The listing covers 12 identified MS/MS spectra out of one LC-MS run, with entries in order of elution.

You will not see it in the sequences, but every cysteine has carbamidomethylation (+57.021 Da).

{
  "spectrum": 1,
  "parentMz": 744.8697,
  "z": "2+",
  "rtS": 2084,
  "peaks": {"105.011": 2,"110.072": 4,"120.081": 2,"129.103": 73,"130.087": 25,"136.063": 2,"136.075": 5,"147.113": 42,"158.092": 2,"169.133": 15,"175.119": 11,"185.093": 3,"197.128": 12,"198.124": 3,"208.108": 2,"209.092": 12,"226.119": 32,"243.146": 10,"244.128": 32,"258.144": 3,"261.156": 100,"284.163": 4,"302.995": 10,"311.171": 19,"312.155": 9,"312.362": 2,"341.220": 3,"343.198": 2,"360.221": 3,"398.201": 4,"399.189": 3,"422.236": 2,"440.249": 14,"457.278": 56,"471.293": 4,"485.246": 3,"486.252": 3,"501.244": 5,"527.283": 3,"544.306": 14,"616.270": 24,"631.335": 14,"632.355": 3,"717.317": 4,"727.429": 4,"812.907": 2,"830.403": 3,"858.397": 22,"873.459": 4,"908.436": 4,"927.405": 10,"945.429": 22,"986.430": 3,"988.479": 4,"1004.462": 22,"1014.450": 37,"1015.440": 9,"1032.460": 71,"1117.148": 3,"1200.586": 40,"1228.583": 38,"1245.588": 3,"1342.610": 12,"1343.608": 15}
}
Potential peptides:
* RSQEDEISSPVNK - very strong, 99%
Formula: C60H101N19O25
Mass error: +2.2 ppm
Source protein: Telomere-associated protein RIF1 (RIF1, Q5UIP0)
Protein's organism: Homo sapiens
Observed mass: 1487.725 Da
Fragment matches: 129.103 y1-H2O, 130.087 y1-NH3, 147.113 y1, 169.133 int PV-CO, 185.093 int SP, 197.128 int PV, 243.146 y2-H2O, 244.128 y2-NH3, 261.156 y2, 284.163 int SPV, 311.171 int PVN, 343.198 y3-NH3, 360.221 y3, 398.201 int SPVN, 440.249 y4-NH3, 457.278 y4, 501.244 b4, 527.283 y5-NH3, 544.306 y5, 616.270 b5, 631.335 y6, 830.403 a7, 858.397 b7, 873.459 y8, 927.405 b8-H2O, 945.429 b8, 988.479 y9, 1004.462 a9, 1014.450 b9-H2O, 1015.440 b9-NH3, 1032.460 b9, 1200.586 a11, 1228.583 b11, 1245.588 y11, 1342.610 b12, 1343.608 b12 isotope

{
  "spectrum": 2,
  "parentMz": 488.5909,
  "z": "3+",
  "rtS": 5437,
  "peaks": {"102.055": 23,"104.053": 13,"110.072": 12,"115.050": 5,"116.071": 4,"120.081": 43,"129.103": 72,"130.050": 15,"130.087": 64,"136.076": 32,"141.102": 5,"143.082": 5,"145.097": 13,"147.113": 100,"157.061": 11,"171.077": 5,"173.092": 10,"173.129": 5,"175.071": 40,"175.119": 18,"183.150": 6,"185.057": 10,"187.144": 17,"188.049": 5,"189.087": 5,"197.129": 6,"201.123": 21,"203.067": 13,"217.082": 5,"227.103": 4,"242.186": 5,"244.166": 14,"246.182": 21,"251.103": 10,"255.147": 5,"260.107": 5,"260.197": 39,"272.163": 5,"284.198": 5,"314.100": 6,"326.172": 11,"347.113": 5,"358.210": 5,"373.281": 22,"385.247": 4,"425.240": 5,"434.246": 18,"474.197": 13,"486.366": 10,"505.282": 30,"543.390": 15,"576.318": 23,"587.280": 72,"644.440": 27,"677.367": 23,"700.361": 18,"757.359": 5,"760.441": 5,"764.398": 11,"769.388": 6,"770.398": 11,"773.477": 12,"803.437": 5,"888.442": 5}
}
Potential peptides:
* LSRDDISTAAGMVK - very strong, 99%
Formula: C60H106N18O22S
Mass error: +4.0 ppm
Source protein: Cyclic GMP-AMP synthase (CGAS, Q8N884)
Protein's organism: Homo sapiens
Observed mass: 1462.751 Da
Fragment matches: 104.053 imm. M, 129.103 y1-H2O, 130.087 y1-NH3, 143.082 int AA, 145.097 int TA-CO, 147.113 y1, 171.077 int ST-H2O, 173.092 int TA, 173.129 a2, 189.087 int ST, 201.123 b2, 246.182 y2, 260.107 int AGM, 434.246 y4, 474.197 int SRDD, 505.282 y5, 576.318 y6, 587.280 b5, 677.367 y7, 700.361 b6, 764.398 y8, 769.388 b7-H2O, 888.442 b8

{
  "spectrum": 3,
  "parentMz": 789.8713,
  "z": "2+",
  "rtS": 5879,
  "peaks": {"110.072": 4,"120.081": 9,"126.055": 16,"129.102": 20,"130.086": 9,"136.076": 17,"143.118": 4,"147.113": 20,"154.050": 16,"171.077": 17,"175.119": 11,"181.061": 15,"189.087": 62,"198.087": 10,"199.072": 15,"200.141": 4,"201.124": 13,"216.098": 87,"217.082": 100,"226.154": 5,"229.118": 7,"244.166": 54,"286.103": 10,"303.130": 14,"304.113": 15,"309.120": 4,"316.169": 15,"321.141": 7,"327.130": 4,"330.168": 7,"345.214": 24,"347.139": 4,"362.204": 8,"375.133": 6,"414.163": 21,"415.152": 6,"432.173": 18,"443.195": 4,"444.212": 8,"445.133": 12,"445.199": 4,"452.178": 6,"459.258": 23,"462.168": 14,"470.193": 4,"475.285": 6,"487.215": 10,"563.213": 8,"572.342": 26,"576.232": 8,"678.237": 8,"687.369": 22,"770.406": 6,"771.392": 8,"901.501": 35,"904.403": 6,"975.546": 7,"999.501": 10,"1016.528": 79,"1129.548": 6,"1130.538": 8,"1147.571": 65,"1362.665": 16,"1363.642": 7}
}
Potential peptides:
* SESQMDITDINTPK - very strong, 99%
Formula: C64H107N17O27S
Mass error: +2.4 ppm
Source protein: Neprilysin (MME, P08473)
Protein's organism: Homo sapiens
Observed mass: 1577.728 Da
Fragment matches: 129.102 y1-H2O, 130.086 y1-NH3, 147.113 y1, 189.087 a2, 198.087 int SQ-H2O, 199.072 b2-H2O, 201.124 int DI-CO, 216.098 int SQ, 217.082 b2, 226.154 y2-H2O, 229.118 int DI, 244.166 y2, 286.103 b3-H2O, 304.113 b3, 330.168 int DIT, 345.214 y3, 347.139 int SQM, 375.133 int QMD, 414.163 b4-H2O, 432.173 b4, 444.212 int TDIN, 459.258 y4, 462.168 int SQMD, 563.213 b5, 572.342 y5, 678.237 b6, 687.369 y6, 770.406 y7-H2O, 771.392 y7-NH3, 901.501 y8, 999.501 y9-NH3, 1016.528 y9, 1129.548 y10-H2O, 1130.538 y10-NH3, 1147.571 y10, 1362.665 y12

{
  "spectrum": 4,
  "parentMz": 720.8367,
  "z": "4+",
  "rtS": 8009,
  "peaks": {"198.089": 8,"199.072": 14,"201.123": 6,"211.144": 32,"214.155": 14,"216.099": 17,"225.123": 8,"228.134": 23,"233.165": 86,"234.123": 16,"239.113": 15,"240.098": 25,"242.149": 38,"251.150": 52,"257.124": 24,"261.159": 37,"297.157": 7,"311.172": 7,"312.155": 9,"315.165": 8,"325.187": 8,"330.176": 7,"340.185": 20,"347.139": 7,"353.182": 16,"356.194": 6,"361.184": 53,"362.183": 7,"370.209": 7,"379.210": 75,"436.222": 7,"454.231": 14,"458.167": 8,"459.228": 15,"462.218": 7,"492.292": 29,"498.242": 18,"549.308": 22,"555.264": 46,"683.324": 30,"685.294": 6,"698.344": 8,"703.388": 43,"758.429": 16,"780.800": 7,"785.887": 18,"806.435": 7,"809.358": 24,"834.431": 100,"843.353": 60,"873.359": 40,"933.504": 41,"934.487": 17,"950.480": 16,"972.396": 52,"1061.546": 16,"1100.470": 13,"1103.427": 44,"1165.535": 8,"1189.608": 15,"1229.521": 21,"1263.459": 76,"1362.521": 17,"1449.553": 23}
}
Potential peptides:
* IHQIGPGMVQQIQSVCMECQGHGER selected as M+1 - strong, 90%
Formula: C117H191N39O38S4
Source protein: DnaJ homolog subfamily A member 1 (DNAJA1, P31689)
Protein's organism: Homo sapiens
Observed mass: 2879.318 Da (M+1 peak)
Fragment matches: 198.089 int QS-H2O, 214.155 int QI-CO, 216.099 int QS, 228.134 int VQ, 242.149 int QI, 251.150 b2, 257.124 int QQ, 297.157 int QSV-H2O, 315.165 int QSV, 325.187 int IGPG, 347.139 int SVC, 356.194 int VQQ, 361.184 y3, 362.183 b3-NH3, 370.209 int QQI, 379.210 b3, 492.292 b4, 498.242 y4, 549.308 b5, 555.264 y5, 683.324 y6, 703.388 b7, 780.800 y13-NH3^2+, 806.435 a8, 834.431 b8, 843.353 y7, 933.504 b9, 972.396 y8, 1061.546 b10, 1103.427 y9, 1189.608 b11, 1263.459 y10, 1362.521 y11, 1449.553 y12

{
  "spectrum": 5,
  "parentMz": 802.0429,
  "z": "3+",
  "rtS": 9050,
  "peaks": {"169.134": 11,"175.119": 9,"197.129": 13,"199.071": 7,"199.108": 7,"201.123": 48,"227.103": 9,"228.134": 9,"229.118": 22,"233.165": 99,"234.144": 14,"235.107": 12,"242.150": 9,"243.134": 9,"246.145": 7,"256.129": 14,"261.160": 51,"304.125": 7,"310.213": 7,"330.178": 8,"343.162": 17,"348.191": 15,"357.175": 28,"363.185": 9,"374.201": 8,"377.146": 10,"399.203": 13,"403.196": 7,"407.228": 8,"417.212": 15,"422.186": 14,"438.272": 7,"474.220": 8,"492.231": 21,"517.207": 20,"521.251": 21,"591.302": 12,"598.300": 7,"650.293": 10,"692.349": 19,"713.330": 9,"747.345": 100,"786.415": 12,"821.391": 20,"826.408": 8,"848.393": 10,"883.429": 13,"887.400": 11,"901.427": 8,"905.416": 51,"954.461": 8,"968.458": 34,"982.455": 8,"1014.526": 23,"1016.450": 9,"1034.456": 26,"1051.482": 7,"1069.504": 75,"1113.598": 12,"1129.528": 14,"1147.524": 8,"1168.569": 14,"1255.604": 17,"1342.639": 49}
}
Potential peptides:
* DLQCPVLQSSELEGTPEVSCR - very strong, 99%
Formula: C98H162N28O38S2
Mass error: +0.9 ppm
Source protein: Ribonuclease P protein subunit p40 (RPP40, O75818)
Protein's organism: Homo sapiens
Observed mass: 2403.107 Da
Fragment matches: 175.119 y1, 201.123 a2, 229.118 b2, 256.129 int GTP, 310.213 int PVL, 357.175 b3, 422.186 y3, 438.272 int PVLQ, 517.207 b4, 521.251 y4, 650.293 y5, 713.330 b6, 747.345 y6, 826.408 b7, 848.393 y7, 887.400 y8-H2O, 905.416 y8, 954.461 b8, 1016.450 y9-H2O, 1034.456 y9, 1129.528 y10-H2O

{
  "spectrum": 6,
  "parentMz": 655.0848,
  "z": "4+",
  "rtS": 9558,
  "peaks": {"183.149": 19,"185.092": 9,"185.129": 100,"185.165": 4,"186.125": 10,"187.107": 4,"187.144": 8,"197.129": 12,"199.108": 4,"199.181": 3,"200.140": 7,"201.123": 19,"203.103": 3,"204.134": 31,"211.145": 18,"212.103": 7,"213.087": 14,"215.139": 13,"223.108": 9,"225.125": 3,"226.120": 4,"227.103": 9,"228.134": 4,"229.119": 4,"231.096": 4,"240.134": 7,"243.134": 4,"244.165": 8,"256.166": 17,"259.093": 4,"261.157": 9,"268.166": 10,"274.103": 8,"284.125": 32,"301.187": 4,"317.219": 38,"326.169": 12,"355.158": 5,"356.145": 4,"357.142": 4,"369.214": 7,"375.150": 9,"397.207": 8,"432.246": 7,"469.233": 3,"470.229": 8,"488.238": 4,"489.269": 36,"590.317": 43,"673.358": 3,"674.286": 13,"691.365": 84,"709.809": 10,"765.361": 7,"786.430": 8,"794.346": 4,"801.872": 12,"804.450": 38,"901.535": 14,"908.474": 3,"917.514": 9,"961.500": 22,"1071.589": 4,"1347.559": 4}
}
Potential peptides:
* ALAPADLMEHHSGSQGPLLTTGDLGK selected as M+1 - strong, 90%
Formula: C112H182N32O38S
Source protein: Mediator of RNA polymerase II transcription subunit 1 (MED1, Q15648)
Protein's organism: Homo sapiens
Observed mass: 2616.310 Da (M+1 peak)
Fragment matches: 183.149 int PL-CO, 185.092 int TT-H2O, 185.129 b2, 186.125 y2-H2O, 187.107 y2-NH3, 187.144 int LT-CO, 197.129 int LT-H2O, 201.123 int DL-CO, 203.103 int TT, 204.134 y2, 211.145 int PL, 215.139 int LT, 229.119 int DL, 240.134 int APA, 256.166 b3, 268.166 int GPL, 274.103 int TGD, 284.125 int PAD, 317.219 y3, 375.150 int TTGD, 397.207 int PADL, 432.246 y4, 489.269 y5, 590.317 y6, 673.358 y7-H2O, 691.365 y7, 786.430 y8-H2O, 801.872 b16^2+, 804.450 y8

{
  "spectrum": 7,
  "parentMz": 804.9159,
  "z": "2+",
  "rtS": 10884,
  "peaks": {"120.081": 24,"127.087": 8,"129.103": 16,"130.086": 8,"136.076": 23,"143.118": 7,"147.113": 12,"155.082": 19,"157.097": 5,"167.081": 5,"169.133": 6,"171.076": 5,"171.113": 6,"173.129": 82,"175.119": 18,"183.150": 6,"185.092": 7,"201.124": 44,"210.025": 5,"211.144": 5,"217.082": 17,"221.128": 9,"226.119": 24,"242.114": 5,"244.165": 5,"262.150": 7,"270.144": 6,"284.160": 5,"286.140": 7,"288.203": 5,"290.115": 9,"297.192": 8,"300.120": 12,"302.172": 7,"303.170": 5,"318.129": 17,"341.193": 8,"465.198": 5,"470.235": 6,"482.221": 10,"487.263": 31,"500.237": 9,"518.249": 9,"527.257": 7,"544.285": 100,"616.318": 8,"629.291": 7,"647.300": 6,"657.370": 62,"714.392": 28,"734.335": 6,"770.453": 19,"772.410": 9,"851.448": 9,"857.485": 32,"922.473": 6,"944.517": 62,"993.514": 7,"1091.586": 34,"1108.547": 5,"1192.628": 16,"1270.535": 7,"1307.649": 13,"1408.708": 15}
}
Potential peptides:
* SITDTFSSILGPQSR - very strong, 99%
Formula: C69H113N19O25
Mass error: +1.1 ppm
Source protein: Ventricular zone-expressed PH domain-containing protein homolog 1 (VEPH1, Q14D04)
Protein's organism: Homo sapiens
Observed mass: 1607.817 Da
Fragment matches: 120.081 imm. F, 127.087 int GP-CO, 143.118 int LG-CO, 155.082 int GP, 171.113 int LG, 173.129 a2, 175.119 y1, 201.124 b2, 217.082 int TD, 226.119 int PQ, 262.150 y2, 284.160 b3-H2O, 300.120 int TDT-H2O, 302.172 b3, 318.129 int TDT, 465.198 int TDTF, 470.235 y4-NH3, 487.263 y4, 500.237 b5-H2O, 518.249 b5, 527.257 y5-NH3, 544.285 y5, 647.300 b6-H2O, 657.370 y6, 734.335 b7-H2O, 770.453 y7, 857.485 y8, 944.517 y9, 1091.586 y10, 1192.628 y11, 1307.649 y12, 1408.708 y13

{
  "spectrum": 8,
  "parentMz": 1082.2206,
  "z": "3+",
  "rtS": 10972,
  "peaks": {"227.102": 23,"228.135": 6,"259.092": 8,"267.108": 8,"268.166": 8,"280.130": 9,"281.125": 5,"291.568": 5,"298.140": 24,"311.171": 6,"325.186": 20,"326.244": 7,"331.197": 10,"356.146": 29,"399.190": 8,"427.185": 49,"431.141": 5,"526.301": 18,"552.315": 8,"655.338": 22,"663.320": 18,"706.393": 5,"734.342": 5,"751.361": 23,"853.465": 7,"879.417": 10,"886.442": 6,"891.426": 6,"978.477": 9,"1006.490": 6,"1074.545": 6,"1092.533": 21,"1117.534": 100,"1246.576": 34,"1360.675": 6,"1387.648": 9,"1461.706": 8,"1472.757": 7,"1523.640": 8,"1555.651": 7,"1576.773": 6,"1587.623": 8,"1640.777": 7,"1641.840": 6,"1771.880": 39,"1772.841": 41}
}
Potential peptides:
* APEEPNIQVNPLGIPVNSKEPEEVATCVGR selected as M+1 - strong, 90%
Formula: C139H227N39O48S
Source protein: Cell surface glycoprotein MUC18 (MCAM, P43121)
Protein's organism: Homo sapiens
Observed mass: 3243.640 Da (M+1 peak)
Fragment matches: 227.102 int PE, 228.135 int NI, 259.092 int EE, 268.166 int PLG, 280.130 b3-H2O, 298.140 b3, 311.171 int VNP, 325.186 int PNI, 356.146 int PEE, 399.190 a4, 427.185 b4, 526.301 int PVNSK, 552.315 int PNIQV, 655.338 int PVNSKE, 663.320 y6, 734.342 b7-NH3, 751.361 b7, 879.417 b8, 886.442 y16^2+, 891.426 y8, 978.477 b9, 1092.533 b10, 1117.534 y10, 1246.576 y11, 1461.706 y13, 1472.757 b14, 1771.880 y16

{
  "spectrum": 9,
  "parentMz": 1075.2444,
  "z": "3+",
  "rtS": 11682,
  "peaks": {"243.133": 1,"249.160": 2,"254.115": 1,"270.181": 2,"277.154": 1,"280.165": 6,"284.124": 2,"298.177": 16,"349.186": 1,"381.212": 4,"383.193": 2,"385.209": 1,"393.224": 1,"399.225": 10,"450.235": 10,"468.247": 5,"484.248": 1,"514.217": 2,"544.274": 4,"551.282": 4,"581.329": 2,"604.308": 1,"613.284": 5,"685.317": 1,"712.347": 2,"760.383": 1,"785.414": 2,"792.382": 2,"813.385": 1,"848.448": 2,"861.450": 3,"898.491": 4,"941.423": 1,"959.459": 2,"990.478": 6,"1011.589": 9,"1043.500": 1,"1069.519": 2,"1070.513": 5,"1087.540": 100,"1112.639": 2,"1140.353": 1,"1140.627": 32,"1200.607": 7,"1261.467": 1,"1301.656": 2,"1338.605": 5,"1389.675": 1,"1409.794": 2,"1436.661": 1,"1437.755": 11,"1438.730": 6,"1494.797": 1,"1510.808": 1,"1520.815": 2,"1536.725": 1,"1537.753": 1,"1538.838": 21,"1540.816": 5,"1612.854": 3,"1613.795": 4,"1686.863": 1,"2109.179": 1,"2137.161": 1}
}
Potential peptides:
* RLGLESEILEPSITPVTSTIPPTSTSNQQK - strong, 90%
Formula: C139H235N37O50
Mass error: +4.0 ppm
Source protein: WW domain-binding protein 4 (WBP4, O75554)
Protein's organism: Homo sapiens
Observed mass: 3222.711 Da
Fragment matches: 243.133 int LE, 280.165 int PSI-H2O, 298.177 int PSI, 383.193 int PPTS, 385.209 int PVTS, 399.225 int PSIT, 544.274 y10^2+, 604.308 y5, 785.414 b7, 792.382 y7, 898.491 b8, 990.478 y9, 1011.589 b9, 1069.519 y10-H2O, 1070.513 y10-NH3, 1087.540 y10, 1140.627 b10, 1200.607 y11, 1301.656 y12, 1520.815 b14-H2O, 1538.838 b14, 2109.179 a20, 2137.161 b20

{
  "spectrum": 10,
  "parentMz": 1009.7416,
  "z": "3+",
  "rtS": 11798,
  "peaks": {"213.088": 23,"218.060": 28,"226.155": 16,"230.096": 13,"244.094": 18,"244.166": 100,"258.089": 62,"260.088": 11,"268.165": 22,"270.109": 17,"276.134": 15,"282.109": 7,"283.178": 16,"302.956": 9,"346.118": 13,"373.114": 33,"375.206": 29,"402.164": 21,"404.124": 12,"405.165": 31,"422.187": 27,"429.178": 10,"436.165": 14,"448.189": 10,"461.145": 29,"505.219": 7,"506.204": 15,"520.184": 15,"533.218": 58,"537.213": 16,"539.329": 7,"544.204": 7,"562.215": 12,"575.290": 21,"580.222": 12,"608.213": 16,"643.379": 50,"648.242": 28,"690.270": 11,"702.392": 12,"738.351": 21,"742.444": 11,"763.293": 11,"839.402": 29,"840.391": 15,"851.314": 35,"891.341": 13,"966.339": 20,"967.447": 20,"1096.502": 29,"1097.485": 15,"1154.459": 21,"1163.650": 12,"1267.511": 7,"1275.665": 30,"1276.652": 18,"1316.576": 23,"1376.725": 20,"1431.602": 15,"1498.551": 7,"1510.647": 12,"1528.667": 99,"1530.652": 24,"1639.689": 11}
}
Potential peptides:
* GCQDFGWDPCFQPDGYEQTYAEMPK selected as M+1 - strong, 90%
Formula: C133H180N32O44S3
Source protein: Inosine triphosphate pyrophosphatase (ITPA, Q9BY32)
Protein's organism: Homo sapiens
Observed mass: 3026.203 Da (M+1 peak)
Fragment matches: 213.088 int DP, 218.060 b2, 226.155 y2-H2O, 230.096 int PC-CO, 244.094 int QD, 244.166 y2, 258.089 int PC, 270.109 int PDG, 276.134 int FQ, 346.118 b3, 373.114 int DPC, 375.206 y3, 404.124 int CQD, 429.178 int AEMP, 436.165 int CFQ, 461.145 b4, 506.204 int DFGW, 520.184 int DPCF, 533.218 int PCFQ, 562.215 int PDGYE, 575.290 y5, 580.222 a5, 608.213 b5, 690.270 int PDGYEQ, 738.351 y6, 839.402 y7, 851.314 b7, 966.339 b8, 967.447 y8, 1096.502 y9, 1316.576 y11, 1431.602 y12, 1498.551 b12, 1510.647 y13-H2O, 1528.667 y13, 1639.689 y14-NH3
Apparently also in the isolation window: IASWADLVNAHVVPGSGVVK, charge 2, m/z 1010.06; its peaks: 643.379 y7, 742.444 y8, 1163.650 y12, 1376.725 b13

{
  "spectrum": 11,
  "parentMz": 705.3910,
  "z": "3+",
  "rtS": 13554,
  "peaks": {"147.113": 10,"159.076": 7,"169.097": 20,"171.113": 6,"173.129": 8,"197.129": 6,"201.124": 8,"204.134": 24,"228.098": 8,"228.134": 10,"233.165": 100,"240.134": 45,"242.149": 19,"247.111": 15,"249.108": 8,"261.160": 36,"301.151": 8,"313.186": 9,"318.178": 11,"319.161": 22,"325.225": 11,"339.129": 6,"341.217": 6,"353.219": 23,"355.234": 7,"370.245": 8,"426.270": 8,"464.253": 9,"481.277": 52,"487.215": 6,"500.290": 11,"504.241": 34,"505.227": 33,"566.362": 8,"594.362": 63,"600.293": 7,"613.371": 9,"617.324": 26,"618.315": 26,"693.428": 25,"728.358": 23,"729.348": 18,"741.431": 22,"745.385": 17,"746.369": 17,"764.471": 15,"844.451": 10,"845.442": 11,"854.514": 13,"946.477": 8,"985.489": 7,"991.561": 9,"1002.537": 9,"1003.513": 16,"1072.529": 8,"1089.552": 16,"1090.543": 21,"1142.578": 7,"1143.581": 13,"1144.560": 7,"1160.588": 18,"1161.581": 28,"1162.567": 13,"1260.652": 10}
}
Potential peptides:
* IFPAALQLVASGTVQLGEN[+0.9840]GK - strong, 95%
Formula: C95H156N24O30
Mass error: +4.4 ppm
Source protein: Trifunctional purine biosynthetic protein adenosine-3 (GART, P22102)
Protein's organism: Homo sapiens
Observed mass: 2113.151 Da
Fragment matches: 147.113 y1, 159.076 int AS, 169.097 int PA, 171.113 int VA, 173.129 int TV-CO, 201.124 int TV, 204.134 y2, 228.134 int VQ, 233.165 a2, 240.134 int PAA, 242.149 int LQ, 261.160 b2, 301.151 y6-NH3^2+, 313.186 int ALQ, 319.161 y3, 341.217 int QLV, 353.219 int PAAL, 355.234 int LQL, 426.270 int ALQL, 481.277 int PAALQ, 487.215 y5-H2O, 500.290 b5, 505.227 y5, 594.362 int PAALQL, 600.293 y6-H2O, 613.371 b6, 618.315 y6, 728.358 y7-H2O, 729.348 y7-NH3, 741.431 b7, 746.369 y7, 845.442 y8, 854.514 b8, 946.477 y9, 985.489 y10-H2O, 1003.513 y10, 1072.529 y11-H2O, 1090.543 y11, 1143.581 y12-H2O, 1144.560 y12-NH3, 1161.581 y12, 1260.652 y13

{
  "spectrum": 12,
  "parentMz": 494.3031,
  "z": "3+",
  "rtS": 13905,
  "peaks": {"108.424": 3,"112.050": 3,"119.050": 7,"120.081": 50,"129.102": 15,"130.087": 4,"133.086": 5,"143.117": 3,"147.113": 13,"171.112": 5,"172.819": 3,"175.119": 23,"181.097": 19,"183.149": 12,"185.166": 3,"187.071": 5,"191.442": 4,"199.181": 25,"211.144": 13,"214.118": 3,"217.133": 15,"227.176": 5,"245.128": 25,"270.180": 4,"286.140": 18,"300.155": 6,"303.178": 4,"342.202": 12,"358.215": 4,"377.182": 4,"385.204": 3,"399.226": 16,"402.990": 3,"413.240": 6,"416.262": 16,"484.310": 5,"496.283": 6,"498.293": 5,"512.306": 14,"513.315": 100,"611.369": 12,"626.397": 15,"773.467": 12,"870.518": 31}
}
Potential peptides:
* LLDAVVPFLPLQR - very strong, 99%
Formula: C71H117N17O17
Mass error: +4.1 ppm
Source protein: Torsin-2A (TOR2A, Q5JU69)
Protein's organism: Homo sapiens
Observed mass: 1479.887 Da
Fragment matches: 120.081 imm. F, 143.117 int AV-CO, 171.112 int AV, 175.119 y1, 183.149 int LP-CO, 187.071 int DA, 199.181 a2, 211.144 int LP, 217.133 int PF-CO, 227.176 b2, 245.128 int PF, 270.180 int AVV, 286.140 int DAV, 300.155 int LDA, 303.178 y2, 342.202 b3, 358.215 int PFL, 399.226 int LDAV, 413.240 b4, 416.262 y3, 484.310 a5, 496.283 y4-NH3, 512.306 b5, 513.315 y4, 626.397 y5, 773.467 y6, 870.518 y7

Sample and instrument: The origin of the sample is Homo sapiens. Sample details: material: cell line; strain: HEYA8. Digestion of the proteins employed trypsin. Precursor fragmentation: HCD.